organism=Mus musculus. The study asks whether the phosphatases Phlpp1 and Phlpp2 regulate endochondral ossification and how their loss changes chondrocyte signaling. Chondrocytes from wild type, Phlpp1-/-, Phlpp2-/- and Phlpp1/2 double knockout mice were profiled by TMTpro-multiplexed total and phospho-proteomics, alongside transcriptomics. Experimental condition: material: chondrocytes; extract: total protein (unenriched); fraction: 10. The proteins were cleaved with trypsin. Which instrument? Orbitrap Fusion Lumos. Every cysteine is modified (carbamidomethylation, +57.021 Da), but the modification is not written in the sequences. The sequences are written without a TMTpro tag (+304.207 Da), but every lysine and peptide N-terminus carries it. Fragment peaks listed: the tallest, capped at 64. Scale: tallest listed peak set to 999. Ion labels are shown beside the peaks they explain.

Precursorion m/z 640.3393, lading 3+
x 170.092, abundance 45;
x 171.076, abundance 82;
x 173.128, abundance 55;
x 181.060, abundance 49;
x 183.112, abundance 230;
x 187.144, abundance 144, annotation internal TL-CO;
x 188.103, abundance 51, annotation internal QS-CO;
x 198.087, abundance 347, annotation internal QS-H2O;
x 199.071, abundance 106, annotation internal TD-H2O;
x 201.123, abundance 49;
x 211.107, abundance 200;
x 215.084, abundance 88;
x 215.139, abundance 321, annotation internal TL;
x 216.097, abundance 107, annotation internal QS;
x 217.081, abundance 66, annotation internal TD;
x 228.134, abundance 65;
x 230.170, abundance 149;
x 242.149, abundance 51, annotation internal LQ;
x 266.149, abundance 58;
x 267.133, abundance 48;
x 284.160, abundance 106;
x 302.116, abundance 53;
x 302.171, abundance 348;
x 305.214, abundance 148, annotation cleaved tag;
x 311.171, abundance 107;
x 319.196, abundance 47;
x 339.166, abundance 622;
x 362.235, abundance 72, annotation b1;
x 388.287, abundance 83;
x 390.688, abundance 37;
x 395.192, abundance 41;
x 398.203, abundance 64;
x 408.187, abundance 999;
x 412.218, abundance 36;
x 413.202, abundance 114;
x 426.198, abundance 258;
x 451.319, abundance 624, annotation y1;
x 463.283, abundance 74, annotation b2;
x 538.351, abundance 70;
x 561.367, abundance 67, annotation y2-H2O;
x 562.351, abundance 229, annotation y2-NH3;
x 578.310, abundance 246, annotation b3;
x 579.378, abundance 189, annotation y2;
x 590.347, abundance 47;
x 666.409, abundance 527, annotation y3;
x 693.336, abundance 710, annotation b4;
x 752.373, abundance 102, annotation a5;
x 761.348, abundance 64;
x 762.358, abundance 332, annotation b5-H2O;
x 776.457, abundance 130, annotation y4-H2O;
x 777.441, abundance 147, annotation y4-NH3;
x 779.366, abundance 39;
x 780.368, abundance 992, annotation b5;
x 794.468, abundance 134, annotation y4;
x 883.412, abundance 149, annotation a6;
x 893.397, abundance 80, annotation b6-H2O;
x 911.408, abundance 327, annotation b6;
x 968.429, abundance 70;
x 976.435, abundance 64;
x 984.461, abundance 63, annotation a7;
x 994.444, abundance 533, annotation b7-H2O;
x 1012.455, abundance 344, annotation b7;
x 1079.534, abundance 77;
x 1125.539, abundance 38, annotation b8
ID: GTDDSMTLQSQK
Probability: 0.99
Alternatives: n/a
PTMs: only the fixed ones | Molecular formula: C67[13C]14H137N17[15N]4O29S | Calculated mass: 1917.9963 Da | Intensity explained: 63% | Backbone bonds with an ion: 11 of 11 | Order taken from the database: none